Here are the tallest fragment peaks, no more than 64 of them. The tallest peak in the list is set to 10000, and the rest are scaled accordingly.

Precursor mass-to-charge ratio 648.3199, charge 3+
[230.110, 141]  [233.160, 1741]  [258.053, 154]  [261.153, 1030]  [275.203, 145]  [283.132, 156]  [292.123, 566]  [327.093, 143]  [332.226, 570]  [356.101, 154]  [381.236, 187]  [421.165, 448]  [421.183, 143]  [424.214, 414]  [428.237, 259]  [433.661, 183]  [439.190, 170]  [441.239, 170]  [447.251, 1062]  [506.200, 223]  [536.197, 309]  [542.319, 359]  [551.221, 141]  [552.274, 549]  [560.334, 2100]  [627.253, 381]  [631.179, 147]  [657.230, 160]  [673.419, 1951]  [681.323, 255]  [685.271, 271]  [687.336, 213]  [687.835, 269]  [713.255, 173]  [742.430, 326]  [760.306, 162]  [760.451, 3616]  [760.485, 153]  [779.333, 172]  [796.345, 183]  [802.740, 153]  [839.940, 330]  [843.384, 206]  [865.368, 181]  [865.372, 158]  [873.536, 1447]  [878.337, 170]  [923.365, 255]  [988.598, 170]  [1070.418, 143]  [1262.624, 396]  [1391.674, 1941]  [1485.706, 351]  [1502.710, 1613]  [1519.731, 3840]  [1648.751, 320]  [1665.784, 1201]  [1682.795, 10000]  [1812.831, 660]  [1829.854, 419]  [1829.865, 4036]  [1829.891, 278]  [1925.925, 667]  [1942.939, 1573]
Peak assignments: [(275.20, "y2 +KK"), (332.23, "y3 +G"), (447.25, "y4 +D"), (560.33, "y5 +L"), (673.42, "y6 +L"), (760.45, "y7 +S"), (873.54, "y8 +L"), (1262.62, "y11 +DC(cam)N"), (1391.67, "y12 +E"), (1519.73, "y13 +Q"), (1682.80, "y14 +Y"), (1829.87, "y15 +F"), (261.15, "b2 +IF"), (424.21, "b3 +Y"), (552.27, "b4 +Q"), (681.32, "b5 +E"), (796.35, "b6 +D"), (1070.42, "b8 +C(cam)N"), (542.32, "y5-H2O"), (742.43, "y7-H2O"), (687.34, "y12-H2O²⁺"), (687.84, "y12-NH3²⁺"), (1502.71, "y13-NH3"), (1665.78, "y14-NH3"), (1812.83, "y15-NH3"), (779.33, "b6-NH3"), (233.16, "a2"), (1942.94, "precursor"), (536.20, "int YQED")]
Best hit: IFYQEDC(cam)NLSLLDGKK, very strong, 99%
Modified residues: carbamidomethylation on C7
Formula: C86H135N21O28S
Calculated monoisotopic mass: 1941.9506 Da
Error: -6.6 ppm
Order not shown by the fragments: C7-N8

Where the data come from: Cleaved with trypsin.